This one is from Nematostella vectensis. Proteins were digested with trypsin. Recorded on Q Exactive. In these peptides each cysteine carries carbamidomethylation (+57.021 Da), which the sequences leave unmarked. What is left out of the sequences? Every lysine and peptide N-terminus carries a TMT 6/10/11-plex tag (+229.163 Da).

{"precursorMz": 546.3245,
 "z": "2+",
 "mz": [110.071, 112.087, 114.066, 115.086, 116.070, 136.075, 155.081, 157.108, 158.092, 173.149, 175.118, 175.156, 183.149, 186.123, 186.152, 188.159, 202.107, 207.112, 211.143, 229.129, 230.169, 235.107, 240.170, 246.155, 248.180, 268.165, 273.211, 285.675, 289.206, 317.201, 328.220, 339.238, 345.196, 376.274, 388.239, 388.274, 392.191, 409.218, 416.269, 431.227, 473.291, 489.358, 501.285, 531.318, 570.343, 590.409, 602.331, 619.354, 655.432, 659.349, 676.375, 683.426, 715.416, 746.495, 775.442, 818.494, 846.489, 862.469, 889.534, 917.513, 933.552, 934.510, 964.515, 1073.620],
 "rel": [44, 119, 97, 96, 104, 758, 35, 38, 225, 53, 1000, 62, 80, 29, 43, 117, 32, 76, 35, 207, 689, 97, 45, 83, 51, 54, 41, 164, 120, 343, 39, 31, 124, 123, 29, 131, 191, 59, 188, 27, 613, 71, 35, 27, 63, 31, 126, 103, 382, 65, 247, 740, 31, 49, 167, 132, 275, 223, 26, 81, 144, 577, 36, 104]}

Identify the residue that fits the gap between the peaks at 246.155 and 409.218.
Subtraction gives 163.063, which matches the residue mass of tyrosine (Y) (163.063).

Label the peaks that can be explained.
175.12: y1 +R, 246.16: y2 +A, 409.22: y3 +Y, 619.35: y5 +PI, 676.38: y6 +G, 775.44: y7 +V, 317.20: b1 +S, 416.27: b2 +V, 473.29: b3 +G, 570.34: b4 +P, 683.43: b5 +I, 846.49: b6 +Y, 157.11: y1-H2O, 158.09: y1-NH3, 229.13: y2-NH3, 392.19: y3-NH3, 602.33: y5-NH3, 659.35: y6-NH3, 289.21: a1, 388.27: a2, 655.43: a5, 818.49: a6, 155.08: int. GP, 183.15: int. PI-CO, 207.11: int. YA-CO, 211.14: int. PI, 235.11: int. YA, 268.17: int. GPI, 431.23: int. GPIY, 112.09: Imm-R-NH3, 136.08: Imm-Y, 230.17: tag ion

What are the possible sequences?
SVGPIYAR
Assignment confidence: 0.99

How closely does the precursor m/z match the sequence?
The calculated m/z equals 546.3242; accordingly, the error equals +0.6 ppm.

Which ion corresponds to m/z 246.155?
The ion observed at m/z 246.155 is y2. It represents the last 2 residues (AR), charge 1+.